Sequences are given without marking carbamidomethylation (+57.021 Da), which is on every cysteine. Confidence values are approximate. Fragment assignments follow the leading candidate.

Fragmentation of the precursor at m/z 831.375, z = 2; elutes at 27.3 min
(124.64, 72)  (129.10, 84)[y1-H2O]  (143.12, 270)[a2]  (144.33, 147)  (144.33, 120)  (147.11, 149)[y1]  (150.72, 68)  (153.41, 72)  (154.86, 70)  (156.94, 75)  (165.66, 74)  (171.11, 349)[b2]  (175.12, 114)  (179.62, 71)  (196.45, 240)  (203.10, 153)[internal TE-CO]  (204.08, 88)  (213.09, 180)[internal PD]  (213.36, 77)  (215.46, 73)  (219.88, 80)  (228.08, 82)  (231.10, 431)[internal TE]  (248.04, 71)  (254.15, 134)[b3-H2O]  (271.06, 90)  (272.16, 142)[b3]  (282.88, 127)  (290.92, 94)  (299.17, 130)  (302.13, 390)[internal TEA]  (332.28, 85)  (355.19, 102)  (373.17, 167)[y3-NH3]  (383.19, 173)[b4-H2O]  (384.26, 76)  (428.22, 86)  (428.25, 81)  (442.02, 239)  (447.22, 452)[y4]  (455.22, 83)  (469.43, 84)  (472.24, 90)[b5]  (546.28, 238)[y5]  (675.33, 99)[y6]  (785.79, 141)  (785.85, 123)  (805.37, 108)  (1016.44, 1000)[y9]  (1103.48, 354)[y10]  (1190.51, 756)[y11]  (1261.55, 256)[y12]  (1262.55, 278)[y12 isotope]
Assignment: AVTEASSPDEEVGNEK (confidence 99%)
Matched intensity: 65%
Protein: DNA ligase (LIG1, A0A671URF9)
Position in protein: 208-223
Order not shown by the fragments: A1-V2, P8-E10, G13-E15

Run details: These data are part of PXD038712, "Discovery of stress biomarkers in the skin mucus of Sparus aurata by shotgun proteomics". The specimen is from Sparus aurata. Sample conditions: material: skin mucus; treatment: repeated net-handling. The digestion used trypsin. Instrument | Q Exactive.